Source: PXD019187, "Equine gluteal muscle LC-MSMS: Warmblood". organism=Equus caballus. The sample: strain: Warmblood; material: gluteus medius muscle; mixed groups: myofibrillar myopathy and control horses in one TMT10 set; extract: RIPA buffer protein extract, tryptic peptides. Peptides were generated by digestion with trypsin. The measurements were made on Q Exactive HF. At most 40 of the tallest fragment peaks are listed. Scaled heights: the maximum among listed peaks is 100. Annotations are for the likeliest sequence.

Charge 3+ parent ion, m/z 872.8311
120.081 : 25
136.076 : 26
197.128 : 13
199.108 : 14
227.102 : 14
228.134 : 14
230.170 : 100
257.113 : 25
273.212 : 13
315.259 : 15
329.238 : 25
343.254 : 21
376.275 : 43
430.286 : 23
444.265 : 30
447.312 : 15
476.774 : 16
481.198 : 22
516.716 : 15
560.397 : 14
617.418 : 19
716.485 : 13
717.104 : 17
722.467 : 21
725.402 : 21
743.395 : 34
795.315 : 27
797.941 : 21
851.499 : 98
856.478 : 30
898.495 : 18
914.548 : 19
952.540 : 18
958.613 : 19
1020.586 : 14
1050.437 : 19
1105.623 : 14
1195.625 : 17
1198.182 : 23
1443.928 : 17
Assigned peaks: 230.170 = intact tag; 851.499 = p-CH4SO+++; 376.275 = y1; 120.081 = F immonium; 430.286 = b2; 725.402 = b5-CH4SO; 343.254 = b1; 914.548 = y14++; 958.613 = y7; 617.418 = y4; 447.312 = y2; 315.259 = a1; 560.397 = y3; 1020.586 = y16++; 716.485 = y5
First choice: [+229.1629]-LSM[+15.9949]PDFLRPLQDLEVGLAK[+229.1629] - 0.99
Modifications: a TMT 6/10/11-plex tag on the N-terminus, oxidation on M3 and a TMT 6/10/11-plex tag on K19
Calculated mass: 2615.4762 Da
Precursor mass error: -1.8 ppm
Bond coverage: 10 of 18
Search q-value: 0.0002
Source protein: non-specific serine/threonine protein kinase (SPEG, A0A3Q2LQW8)
Residues: 1178-1196
Observed mass: 2615.471 Da
Order not fixed by the main ion series: P4-D5, F6-D12, L13-E14